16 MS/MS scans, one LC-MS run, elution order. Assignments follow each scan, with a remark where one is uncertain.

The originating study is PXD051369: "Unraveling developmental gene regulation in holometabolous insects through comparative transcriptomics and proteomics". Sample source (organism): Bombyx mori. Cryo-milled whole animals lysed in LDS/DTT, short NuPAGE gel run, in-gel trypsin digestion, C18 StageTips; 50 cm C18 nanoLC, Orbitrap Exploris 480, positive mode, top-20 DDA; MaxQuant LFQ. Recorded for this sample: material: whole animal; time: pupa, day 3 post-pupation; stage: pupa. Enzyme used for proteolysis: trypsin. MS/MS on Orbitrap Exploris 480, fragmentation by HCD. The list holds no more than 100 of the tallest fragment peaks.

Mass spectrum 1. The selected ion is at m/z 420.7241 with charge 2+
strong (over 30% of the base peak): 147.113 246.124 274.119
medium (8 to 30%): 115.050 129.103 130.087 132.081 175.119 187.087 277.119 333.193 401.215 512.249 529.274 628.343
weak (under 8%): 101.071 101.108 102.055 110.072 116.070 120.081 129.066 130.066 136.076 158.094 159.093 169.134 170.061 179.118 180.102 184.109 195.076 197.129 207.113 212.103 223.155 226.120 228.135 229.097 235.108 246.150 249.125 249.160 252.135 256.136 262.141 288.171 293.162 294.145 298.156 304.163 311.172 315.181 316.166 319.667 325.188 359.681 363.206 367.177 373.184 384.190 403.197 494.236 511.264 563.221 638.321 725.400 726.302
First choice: NPVQPER picked at isotope +1, probability 0.99
Intensity explained: 25% | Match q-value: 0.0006 | Protein match: Hemocytin (P98092) | Residues: 3095-3101
Annotation:
ion	m/z
y1	175.119
y2	304.163
y3	401.215
y4	529.274
y5	628.343
y6	725.400
y6++	363.206
b2	212.103
b3	311.172
y1-NH3	158.094
y3-NH3	384.190
y4-H2O	511.264
y4-NH3	512.249
y4-H2O++	256.136
b2-NH3	195.076
b3-H2O	293.162
b3-NH3	294.145
a2	184.109
internal PVQ	325.188
imm Q	101.071
imm E	102.055

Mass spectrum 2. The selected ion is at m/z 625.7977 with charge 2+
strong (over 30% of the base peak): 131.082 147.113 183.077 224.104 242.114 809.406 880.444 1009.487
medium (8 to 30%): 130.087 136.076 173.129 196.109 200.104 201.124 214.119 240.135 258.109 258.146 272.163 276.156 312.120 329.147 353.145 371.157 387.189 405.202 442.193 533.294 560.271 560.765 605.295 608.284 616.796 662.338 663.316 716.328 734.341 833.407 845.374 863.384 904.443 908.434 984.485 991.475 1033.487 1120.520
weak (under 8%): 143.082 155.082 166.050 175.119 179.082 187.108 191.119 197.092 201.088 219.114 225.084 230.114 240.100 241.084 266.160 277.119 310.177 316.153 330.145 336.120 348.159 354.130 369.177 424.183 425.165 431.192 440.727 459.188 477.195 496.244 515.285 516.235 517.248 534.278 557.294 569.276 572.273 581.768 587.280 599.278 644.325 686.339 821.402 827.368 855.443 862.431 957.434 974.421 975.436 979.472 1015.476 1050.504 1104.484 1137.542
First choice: [Acetyl]-AQEAFEKEEK, probability 0.70
Annotation:
ion	m/z
y1	147.113
y2	276.156
y3	405.202
y4	533.294
y5	662.338
y6	809.406
y7	880.444
y7++	440.727
y8	1009.487
y9	1137.542
y9++	569.276
b2	242.114
b3	371.157
b4	442.193
b8	975.436
b9	1104.484
y1-NH3	130.087
y2-H2O	258.146
y3-H2O	387.189
y4-H2O	515.285
y5-H2O	644.325
y7-H2O	862.431
y8-H2O	991.475
y8-H2O++	496.244
y9-NH3	1120.520
y9-H2O++	560.271
y9-NH3++	560.765
b2-H2O	224.104
b3-H2O	353.145
b3-NH3	354.130
b4-H2O	424.183
b4-NH3	425.165
b8-H2O	957.434
a2	214.119
prec-H2O++	616.796
internal EA-H2O	183.077
internal AF-CO	191.119
internal EA	201.088
internal AF	219.114
internal QE-CO	230.114
internal QE-H2O	240.100
internal QE	258.109
internal FE	277.119
internal QEA	329.147
internal EAF-H2O	330.145
internal EAF	348.159
internal EAFE	477.195
internal EKEE	516.235

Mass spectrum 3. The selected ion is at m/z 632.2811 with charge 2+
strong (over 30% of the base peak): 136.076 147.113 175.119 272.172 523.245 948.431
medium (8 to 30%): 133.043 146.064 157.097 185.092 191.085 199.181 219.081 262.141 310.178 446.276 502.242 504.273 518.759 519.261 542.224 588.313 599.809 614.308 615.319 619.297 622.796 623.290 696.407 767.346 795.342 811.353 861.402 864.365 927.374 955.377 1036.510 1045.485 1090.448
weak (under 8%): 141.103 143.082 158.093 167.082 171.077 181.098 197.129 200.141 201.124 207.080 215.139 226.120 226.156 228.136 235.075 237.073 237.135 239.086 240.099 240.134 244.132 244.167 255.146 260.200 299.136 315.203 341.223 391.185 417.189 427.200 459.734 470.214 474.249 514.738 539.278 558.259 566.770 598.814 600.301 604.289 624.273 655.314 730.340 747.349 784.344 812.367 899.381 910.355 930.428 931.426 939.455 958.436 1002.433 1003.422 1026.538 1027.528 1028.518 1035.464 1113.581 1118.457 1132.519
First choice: MSPSNQDLEDK, probability 0.99
Error: +2.2 ppm | Intensity explained: 30% | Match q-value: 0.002 | Specificity: one end was not made by the enzyme
Annotation:
ion	m/z
y1	147.113
y2	262.141
y3	391.185
y4	504.273
y5	619.297
y6	747.349
y7	861.402
y8	948.431
y9	1045.485
y9++	523.245
y10	1132.519
y10++	566.770
b2	219.081
b9	1002.433
y2-H2O	244.132
y6-NH3	730.340
y8-H2O	930.428
y9-NH3++	514.738
a2	191.085
internal PSN	299.136
internal PSNQ	427.200
internal PSNQD	542.224

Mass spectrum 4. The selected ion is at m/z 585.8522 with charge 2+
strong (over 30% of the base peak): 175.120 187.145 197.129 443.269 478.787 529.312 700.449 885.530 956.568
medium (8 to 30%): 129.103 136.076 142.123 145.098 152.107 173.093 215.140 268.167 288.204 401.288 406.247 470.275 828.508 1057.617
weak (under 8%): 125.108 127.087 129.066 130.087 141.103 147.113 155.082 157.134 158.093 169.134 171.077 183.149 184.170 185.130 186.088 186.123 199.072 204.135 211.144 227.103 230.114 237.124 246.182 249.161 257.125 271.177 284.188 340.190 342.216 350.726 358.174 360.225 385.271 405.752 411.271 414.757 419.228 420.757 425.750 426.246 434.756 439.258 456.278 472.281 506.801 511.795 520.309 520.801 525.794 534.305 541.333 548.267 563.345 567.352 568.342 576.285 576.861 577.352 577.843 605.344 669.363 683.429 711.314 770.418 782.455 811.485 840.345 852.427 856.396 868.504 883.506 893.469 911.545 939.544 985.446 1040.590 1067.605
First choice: LTAGQNK[Carbamidomethyl]IIR, probability 0.75
Annotation:
ion	m/z
y1	175.120
y2	288.204
y3	401.288
y5	700.449
y5++	350.726
y6	828.508
y6++	414.757
y7	885.530
y7++	443.269
y8	956.568
y8++	478.787
y9	1057.617
y9++	529.312
b2	215.140
b7	770.418
b8	883.506
y1-NH3	158.093
y2-NH3	271.177
y5-NH3++	342.216
y6-NH3	811.485
y6-NH3++	406.247
y7-NH3	868.504
y7-NH3++	434.756
y8-NH3	939.544
y8-NH3++	470.275
y9-NH3	1040.590
y9-H2O++	520.309
y9-NH3++	520.801
b2-H2O	197.129
b3-H2O	268.167
a2	187.145
internal AG	129.066
internal TA-CO	145.098
internal TA-H2O	155.082
internal TA	173.093
internal GQ	186.088
internal TAG	230.114
internal AGQ	257.125
internal TAGQ	358.174

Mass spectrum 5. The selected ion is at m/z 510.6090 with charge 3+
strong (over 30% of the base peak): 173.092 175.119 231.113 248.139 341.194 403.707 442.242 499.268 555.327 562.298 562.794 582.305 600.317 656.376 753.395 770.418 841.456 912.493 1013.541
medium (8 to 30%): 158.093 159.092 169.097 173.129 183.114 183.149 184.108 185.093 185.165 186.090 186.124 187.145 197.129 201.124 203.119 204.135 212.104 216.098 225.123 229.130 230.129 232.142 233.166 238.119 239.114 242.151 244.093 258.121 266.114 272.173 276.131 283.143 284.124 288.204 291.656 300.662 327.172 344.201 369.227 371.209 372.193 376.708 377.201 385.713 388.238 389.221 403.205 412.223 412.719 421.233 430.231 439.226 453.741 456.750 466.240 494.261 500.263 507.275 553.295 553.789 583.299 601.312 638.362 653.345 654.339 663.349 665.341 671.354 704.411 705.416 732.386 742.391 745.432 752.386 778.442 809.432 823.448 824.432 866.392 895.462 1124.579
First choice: QFIQTAANTITHK[Carbamidomethyl], probability 0.45 / QFIQTAANTITH[Carbamidomethyl]K, probability 0.30
The fragments leave the site open.
Annotation for the leading candidate:
ion	m/z
y1	204.135
y2	341.194
y3	442.242
y4	555.327
y5	656.376
y6	770.418
y6++	385.713
y7	841.456
y7++	421.233
y8	912.493
y8++	456.750
y9	1013.541
y9++	507.275
b3	389.221
y1-H2O	186.124
y5-H2O	638.362
y6-NH3	753.395
y6-H2O++	376.708
y6-NH3++	377.201
y7-H2O	823.448
y7-NH3	824.432
y7-H2O++	412.223
y7-NH3++	412.719
y8-NH3	895.462
y10-NH3	1124.579
y10-H2O++	562.298
y10-NH3++	562.794
b3-H2O	371.209
b3-NH3	372.193
b4-H2O	499.268
b5-H2O	600.317
b6-H2O	671.354
b7-H2O	742.391
a2	248.139
internal AN-CO	158.093
internal TA	173.092
internal AN	186.090
internal NT	216.098
internal TH	239.114
internal IQ	242.151
internal NTIT	430.231

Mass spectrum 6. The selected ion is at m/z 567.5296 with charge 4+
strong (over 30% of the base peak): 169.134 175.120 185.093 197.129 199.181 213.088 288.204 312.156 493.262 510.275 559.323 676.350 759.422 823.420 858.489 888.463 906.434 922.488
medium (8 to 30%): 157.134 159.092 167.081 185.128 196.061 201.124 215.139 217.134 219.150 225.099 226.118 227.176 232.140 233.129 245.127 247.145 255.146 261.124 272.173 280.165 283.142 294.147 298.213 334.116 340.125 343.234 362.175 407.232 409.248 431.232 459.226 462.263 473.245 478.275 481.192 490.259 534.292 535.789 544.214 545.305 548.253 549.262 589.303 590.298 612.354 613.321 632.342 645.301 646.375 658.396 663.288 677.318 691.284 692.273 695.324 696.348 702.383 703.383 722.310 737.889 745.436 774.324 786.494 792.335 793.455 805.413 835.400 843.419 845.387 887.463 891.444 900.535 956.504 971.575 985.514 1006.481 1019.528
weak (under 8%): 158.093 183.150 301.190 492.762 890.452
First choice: SHDFGFTPYNEANKVPSLSR picked at isotope +1, probability 0.99
Intensity explained: 18% | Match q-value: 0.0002
Annotation:
ion	m/z
y1	175.120
y4	462.263
y5	559.323
y5++	280.165
y6	658.396
y7	786.494
y8	900.535
y9	971.575
y13++	737.889
y16++	890.452
b2	225.099
b3	340.125
b5	544.214
b6	691.284
b7	792.335
y1-NH3	158.093
y2-NH3	245.127
b7-H2O	774.324
b15-H2O++	845.387
a6	663.288

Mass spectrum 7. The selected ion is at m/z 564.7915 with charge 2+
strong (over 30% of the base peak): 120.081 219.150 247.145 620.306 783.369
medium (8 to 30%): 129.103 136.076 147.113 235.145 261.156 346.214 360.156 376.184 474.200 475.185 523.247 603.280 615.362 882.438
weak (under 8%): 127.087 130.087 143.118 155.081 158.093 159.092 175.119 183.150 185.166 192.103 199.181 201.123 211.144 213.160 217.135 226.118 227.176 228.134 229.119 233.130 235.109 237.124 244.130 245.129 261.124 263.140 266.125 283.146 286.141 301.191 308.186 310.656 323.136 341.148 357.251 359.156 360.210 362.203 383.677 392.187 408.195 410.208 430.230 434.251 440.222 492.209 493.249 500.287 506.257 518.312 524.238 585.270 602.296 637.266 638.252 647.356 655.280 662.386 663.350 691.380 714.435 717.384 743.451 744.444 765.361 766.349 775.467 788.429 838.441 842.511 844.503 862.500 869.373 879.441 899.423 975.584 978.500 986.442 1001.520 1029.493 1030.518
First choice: VFVYPFDNK, probability 0.99
Error: +2.9 ppm | Intensity explained: 78% | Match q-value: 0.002 | Specificity: one end was not made by the enzyme
Annotation:
ion	m/z
y1	147.113
y2	261.156
y3	376.184
y4	523.247
y5	620.306
y5++	310.656
y6	783.369
y6++	392.187
y7	882.438
b2	247.145
b3	346.214
y1-H2O	129.103
y1-NH3	130.087
y2-NH3	244.130
y3-NH3	359.156
y5-H2O	602.296
y5-NH3	603.280
y6-H2O	765.361
y6-NH3	766.349
y6-NH3++	383.677
a2	219.150
internal PF-CO	217.135
internal YP-CO	233.130
internal VY-CO	235.145
internal PF	245.129
internal YP	261.124
internal VY	263.140
internal PFD	360.156
internal YPF	408.195
internal FVY	410.208
internal PFDN	474.200
imm F	120.081
imm Y	136.076

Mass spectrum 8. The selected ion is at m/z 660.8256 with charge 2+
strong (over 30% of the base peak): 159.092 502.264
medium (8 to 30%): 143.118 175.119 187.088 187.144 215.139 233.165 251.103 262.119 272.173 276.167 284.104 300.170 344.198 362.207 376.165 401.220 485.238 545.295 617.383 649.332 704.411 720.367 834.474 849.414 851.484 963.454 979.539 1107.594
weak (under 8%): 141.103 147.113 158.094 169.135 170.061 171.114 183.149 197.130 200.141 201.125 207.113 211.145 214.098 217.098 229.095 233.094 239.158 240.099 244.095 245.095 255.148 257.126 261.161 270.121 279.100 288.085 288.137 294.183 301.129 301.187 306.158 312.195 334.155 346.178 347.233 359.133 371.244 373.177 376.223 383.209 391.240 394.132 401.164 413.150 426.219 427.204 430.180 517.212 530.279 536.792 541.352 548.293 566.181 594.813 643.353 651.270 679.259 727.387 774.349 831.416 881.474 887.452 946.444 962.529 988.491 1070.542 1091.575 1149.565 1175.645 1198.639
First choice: GLWNEAFPETR picked at isotope +1, probability 0.99
Intensity explained: 35% | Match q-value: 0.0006 | Protein match: Serpin-31 (100272195, C0J8I0) | Residues: 146-156
Annotation:
ion	m/z
y1	175.119
y2	276.167
y4	502.264
y5	649.332
y6	720.367
y7	849.414
y8	963.454
b2	171.114
y1-NH3	158.094
y4-NH3	485.238
a2	143.118
imm W	159.092

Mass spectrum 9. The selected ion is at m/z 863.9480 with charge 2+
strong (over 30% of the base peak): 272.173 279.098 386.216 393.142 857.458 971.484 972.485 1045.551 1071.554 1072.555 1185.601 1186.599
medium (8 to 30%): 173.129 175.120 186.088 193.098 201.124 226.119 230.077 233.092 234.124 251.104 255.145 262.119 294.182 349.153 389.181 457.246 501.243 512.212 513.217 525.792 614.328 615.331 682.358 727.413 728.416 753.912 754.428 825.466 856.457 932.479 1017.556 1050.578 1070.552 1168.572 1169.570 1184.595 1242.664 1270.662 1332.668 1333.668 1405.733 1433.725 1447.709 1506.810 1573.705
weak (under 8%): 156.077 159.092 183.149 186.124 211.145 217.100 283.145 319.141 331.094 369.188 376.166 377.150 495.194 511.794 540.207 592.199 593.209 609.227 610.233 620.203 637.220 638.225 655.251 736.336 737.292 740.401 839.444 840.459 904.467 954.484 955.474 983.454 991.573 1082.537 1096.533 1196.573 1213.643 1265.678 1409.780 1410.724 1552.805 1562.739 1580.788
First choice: GYPFDRPVLPQYFK, probability 0.99
Error: -3.7 ppm | Intensity explained: 17% | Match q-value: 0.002 | Specificity: one end was not made by the enzyme
Annotation:
ion	m/z
y2	294.182
y3	457.246
y5	682.358
y8	991.573
y12	1506.810
y12++	753.912
b9	1045.551
b11	1270.662
b12	1433.725
b13	1580.788
a2	193.098
a9	1017.556
a11	1242.664
a12	1405.733
a13	1552.805

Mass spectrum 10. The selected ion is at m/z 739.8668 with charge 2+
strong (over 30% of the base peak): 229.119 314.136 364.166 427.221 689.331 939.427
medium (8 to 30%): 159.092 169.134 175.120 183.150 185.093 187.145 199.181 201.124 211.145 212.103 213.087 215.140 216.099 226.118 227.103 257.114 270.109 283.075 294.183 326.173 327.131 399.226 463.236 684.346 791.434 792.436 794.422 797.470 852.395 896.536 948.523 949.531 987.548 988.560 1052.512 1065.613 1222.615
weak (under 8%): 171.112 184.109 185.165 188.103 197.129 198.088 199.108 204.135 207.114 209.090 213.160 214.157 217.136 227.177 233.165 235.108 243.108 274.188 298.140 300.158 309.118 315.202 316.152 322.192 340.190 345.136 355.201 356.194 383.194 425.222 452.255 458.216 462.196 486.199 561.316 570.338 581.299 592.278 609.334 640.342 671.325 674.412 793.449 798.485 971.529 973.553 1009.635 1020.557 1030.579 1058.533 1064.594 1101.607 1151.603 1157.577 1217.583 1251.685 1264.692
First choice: [Delta:H(2)C(2)]-TEGLLSYPEVC[Carbamidomethyl]GK, probability 0.85
Error: +4.6 ppm | Intensity explained: 42% | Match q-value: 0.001
Annotation:
ion	m/z
y2	204.135
y3	364.166
y4	463.236
y5	592.278
y6	689.331
y7	852.395
y8	939.427
y9	1052.512
y11	1222.615
b2	257.114
b3	314.136
b4	427.221
y6-H2O	671.325
a2	229.119
a4	399.226
internal EGL	300.158
internal PEV	326.173

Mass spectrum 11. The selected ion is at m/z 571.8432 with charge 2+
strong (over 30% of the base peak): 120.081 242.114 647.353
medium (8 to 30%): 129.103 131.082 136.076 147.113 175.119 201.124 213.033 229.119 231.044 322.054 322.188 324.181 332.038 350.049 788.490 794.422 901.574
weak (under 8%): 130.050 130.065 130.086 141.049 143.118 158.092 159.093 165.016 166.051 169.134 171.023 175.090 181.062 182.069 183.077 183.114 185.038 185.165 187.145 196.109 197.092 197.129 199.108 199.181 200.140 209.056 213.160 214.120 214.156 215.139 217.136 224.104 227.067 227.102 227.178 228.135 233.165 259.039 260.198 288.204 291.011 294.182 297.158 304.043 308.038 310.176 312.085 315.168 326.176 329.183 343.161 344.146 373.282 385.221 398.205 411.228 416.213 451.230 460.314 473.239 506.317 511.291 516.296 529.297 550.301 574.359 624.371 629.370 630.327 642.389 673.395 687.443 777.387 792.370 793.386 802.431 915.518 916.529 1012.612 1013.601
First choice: [Acetyl]-AQITLNSILK, probability 0.85
Error: +1.0 ppm | Intensity explained: 20% | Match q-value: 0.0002 | Protein match: Phosphoglycerate mutase (PGLYM, Q3S2I9) | Residues: 64-73
Annotation:
ion	m/z
y1	147.113
y2	260.198
y3	373.282
y4	460.314
y5	574.359
y6	687.443
y7	788.490
y8	901.574
b2	242.114
y1-H2O	129.103
y1-NH3	130.086
y9-NH3	1012.612
y9-H2O++	506.317
b2-H2O	224.104
a2	214.120

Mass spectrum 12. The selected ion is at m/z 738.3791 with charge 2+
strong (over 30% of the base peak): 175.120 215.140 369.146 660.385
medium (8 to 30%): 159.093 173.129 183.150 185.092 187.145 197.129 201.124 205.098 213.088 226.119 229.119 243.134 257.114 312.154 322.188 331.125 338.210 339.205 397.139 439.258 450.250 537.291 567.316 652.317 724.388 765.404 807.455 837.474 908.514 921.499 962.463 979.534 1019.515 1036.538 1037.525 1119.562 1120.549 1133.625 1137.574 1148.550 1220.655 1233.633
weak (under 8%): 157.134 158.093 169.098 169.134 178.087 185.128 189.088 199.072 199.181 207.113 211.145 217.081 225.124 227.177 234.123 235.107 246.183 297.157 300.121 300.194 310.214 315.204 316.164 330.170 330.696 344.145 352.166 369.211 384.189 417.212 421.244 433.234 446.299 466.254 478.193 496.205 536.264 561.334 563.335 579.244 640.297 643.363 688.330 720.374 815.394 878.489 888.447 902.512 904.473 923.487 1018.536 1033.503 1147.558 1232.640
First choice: unknown

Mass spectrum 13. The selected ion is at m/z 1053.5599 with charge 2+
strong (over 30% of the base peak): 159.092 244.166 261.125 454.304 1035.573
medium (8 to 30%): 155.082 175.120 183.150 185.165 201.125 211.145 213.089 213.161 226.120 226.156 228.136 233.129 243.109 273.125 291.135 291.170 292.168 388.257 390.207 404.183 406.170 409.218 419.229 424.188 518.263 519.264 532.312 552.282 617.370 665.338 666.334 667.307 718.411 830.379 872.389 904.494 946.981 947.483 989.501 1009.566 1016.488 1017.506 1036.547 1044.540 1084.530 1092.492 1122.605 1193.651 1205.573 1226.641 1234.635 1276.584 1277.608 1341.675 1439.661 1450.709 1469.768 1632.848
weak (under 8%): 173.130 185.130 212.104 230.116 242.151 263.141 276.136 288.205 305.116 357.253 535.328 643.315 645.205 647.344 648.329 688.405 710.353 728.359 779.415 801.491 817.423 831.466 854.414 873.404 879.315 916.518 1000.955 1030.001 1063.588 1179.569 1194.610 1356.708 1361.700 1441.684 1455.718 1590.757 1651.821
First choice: VLPYYKDYFDIAYPLPK picked at isotope +1, probability 0.99
Intensity explained: 33% | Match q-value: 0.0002 | Protein match: Aminopeptidase (101743240, I3VR81) | Residues: 322-338
Annotation:
ion	m/z
y2	244.166
y3	357.253
y4	454.304
y5	617.370
y6	688.405
y7	801.491
y8	916.518
y9	1063.588
y10	1226.641
y11	1341.675
y12	1469.768
y13	1632.848
y15++	946.981
b2	213.161
b13	1651.821
y2-H2O	226.156
a2	185.165
prec-NH3++	1044.540
internal PYY	424.188
internal PYYK	552.282
internal PYYKD	667.307
internal PYYKDY	830.379
y15++ isotope	947.483

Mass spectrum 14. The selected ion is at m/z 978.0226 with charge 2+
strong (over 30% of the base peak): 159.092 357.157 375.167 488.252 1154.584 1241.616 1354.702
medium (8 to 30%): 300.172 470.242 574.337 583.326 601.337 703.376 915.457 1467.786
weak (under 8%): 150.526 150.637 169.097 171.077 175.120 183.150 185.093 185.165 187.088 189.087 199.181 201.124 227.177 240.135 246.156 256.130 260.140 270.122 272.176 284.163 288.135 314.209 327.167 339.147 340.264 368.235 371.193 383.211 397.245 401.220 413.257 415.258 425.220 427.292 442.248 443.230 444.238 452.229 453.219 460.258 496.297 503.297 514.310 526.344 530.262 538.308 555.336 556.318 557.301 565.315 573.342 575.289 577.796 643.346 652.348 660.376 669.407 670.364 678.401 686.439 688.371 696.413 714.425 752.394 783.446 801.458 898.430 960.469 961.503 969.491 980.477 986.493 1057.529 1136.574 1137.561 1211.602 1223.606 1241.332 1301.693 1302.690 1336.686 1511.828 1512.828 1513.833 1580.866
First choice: STWLLISPAAPDEAGSLAR, probability 0.75
Annotation:
ion	m/z
y1	175.120
y2	246.156
y5	503.297
y6	574.337
y7	703.376
y9	915.457
y10	986.493
y11	1057.529
y12	1154.584
y12++	577.796
y13	1241.616
y14	1354.702
y15	1467.786
y16	1580.866
b2	189.087
b3	375.167
b4	488.252
b5	601.337
b6	714.425
b7	801.458
y6-H2O	556.318
y6-NH3	557.301
y9-NH3	898.430
y12-H2O	1136.574
y12-NH3	1137.561
y13-H2O	1223.606
y14-H2O	1336.686
b2-H2O	171.077
b3-H2O	357.157
b4-H2O	470.242
b5-H2O	583.326
b6-H2O	696.413
b7-H2O	783.446
a4	460.258
a5	573.342
internal PA	169.097
internal SP	185.093
internal LL-CO	199.181
internal IS	201.124
internal LL	227.177
internal PAA	240.135
internal SPA	256.130
internal TW-CO	260.140
internal WL-CO	272.176
internal TW	288.135
internal WL	300.172
internal LIS	314.209
internal SPAA	327.167
internal TWL-H2O	383.211
internal TWL	401.220
internal WLL	413.257
internal LLIS	427.292
internal WLLI	526.344
imm W	159.092

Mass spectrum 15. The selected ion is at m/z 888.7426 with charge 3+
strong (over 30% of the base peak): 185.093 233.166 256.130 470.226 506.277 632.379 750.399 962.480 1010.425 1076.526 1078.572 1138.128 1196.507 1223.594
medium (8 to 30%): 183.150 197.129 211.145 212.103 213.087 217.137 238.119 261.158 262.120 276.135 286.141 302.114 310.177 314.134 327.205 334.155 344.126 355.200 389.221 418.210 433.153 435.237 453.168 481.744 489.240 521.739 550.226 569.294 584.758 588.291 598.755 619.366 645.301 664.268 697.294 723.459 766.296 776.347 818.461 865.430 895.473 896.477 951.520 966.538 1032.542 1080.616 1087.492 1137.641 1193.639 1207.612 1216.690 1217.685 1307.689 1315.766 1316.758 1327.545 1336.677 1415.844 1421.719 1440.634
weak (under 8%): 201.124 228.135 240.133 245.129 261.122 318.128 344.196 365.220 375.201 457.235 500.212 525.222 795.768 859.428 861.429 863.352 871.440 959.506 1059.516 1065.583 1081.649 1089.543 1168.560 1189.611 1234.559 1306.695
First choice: FPHDAEPTDWMLFNPDMIAPYR picked at isotope +1, probability 0.99
Intensity explained: 36% | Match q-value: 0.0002 | Protein match: Aminopeptidase (101745887, I3VR83) | Residues: 568-589
Annotation:
ion	m/z
y3	435.237
y4	506.277
y5	619.366
y6	750.399
y7	865.430
y8	962.480
y8++	481.744
y9	1076.526
y10	1223.594
y11	1336.677
b2	245.129
b6	697.294
b9	1010.425
b10	1196.507
b10++	598.755
b11	1327.545
b12	1440.634
y3-NH3	418.210
b7-H2O	776.347
a2	217.137
internal PTD	314.134
internal PDM	344.126
internal LFN	375.201
internal DWM	433.153
internal PTDW	500.212
internal PHDAE	550.226

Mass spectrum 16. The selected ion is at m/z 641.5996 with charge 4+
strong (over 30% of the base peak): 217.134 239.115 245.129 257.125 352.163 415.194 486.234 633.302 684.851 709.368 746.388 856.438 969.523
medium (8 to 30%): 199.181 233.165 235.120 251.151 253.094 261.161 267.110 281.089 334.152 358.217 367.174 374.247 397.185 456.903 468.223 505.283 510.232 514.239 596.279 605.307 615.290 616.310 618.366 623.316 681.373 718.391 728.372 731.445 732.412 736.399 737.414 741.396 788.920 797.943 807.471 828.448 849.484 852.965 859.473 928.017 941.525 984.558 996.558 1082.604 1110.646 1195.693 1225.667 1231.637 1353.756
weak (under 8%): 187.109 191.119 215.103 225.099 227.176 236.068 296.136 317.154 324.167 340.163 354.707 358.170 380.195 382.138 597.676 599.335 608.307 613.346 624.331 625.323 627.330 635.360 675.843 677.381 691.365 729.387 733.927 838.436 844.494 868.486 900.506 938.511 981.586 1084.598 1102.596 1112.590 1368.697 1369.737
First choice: VDHPFLFLILHEDKILFAGTHT, probability 0.99
Error: +2.3 ppm | Intensity explained: 79% | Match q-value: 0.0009 | Protein match: Chymotrypsin inhibitor CI-8A (Q967V9) | Residues: 373-394 | Specificity: one end was not made by the enzyme
Annotation:
ion	m/z
y2	257.125
y3	358.170
y4	415.194
y5	486.234
y6	633.302
y6++	317.154
y7	746.388
y8	859.473
y10	1102.596
y11	1231.637
y12	1368.697
y12++	684.851
y12+++	456.903
y13++	741.396
y14++	797.943
y16++	928.017
y17++	984.558
b2	215.103
b3	352.163
b5	596.279
b6	709.368
b7	856.438
b8	969.523
b9	1082.604
b10	1195.693
b13++	788.920
b14++	852.965
y2-H2O	239.115
y3-H2O	340.163
y4-H2O	397.185
y5-H2O	468.223
y6-H2O	615.290
y7-H2O	728.372
y12-H2O++	675.843
b3-H2O	334.152
b6-H2O	691.365
b7-H2O	838.436
b15-H2O++	900.506
a2	187.109
a3	324.167
a6	681.373
a7	828.448
a8	941.525
internal LI-CO	199.181
internal PF-CO	217.134
internal DH-CO	225.099
internal LI	227.176
internal FL-CO	233.165
internal HP	235.120
internal PF	245.129
internal LH	251.151
internal DH	253.094
internal FL	261.161
internal HE	267.110
internal GTH	296.136
internal AGTH	367.174
internal LFL	374.247
internal LHE	380.195
internal HED	382.138
internal PFLF	505.283
internal HEDK	510.232
internal PFLFL	618.366